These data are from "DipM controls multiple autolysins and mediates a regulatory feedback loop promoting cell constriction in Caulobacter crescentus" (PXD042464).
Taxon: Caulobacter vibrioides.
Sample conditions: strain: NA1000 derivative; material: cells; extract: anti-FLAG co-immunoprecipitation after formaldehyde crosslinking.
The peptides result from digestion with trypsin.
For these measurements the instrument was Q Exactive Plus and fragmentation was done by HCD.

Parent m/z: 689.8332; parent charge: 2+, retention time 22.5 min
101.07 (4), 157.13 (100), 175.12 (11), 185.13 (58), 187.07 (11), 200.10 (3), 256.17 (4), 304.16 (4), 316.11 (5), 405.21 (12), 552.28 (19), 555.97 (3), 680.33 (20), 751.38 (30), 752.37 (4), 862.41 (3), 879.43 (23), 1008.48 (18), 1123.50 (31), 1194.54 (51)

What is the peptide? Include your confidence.
AIADEQAQFTER (99%)

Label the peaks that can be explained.
175.12 y1 | 304.16 y2 | 405.21 y3 | 552.28 y4 | 680.33 y5 | 751.38 y6 | 879.43 y7 | 1008.48 y8 | 1123.50 y9 | 1194.54 y10 | 185.13 b2 | 256.17 b3 | 862.41 y7-NH3 | 157.13 a2 | 187.07 int(AD) | 200.10 int(QA) | 316.11 int(ADE) | 101.07 immonium Q

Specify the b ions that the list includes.
b2 and b3.

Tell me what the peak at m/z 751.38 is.
You are looking at y6 at m/z 751.38, which corresponds to the last 6 residues (AQFTER), charge 1+.

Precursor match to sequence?
We calculate m/z 689.8335, so the error is -0.4 ppm.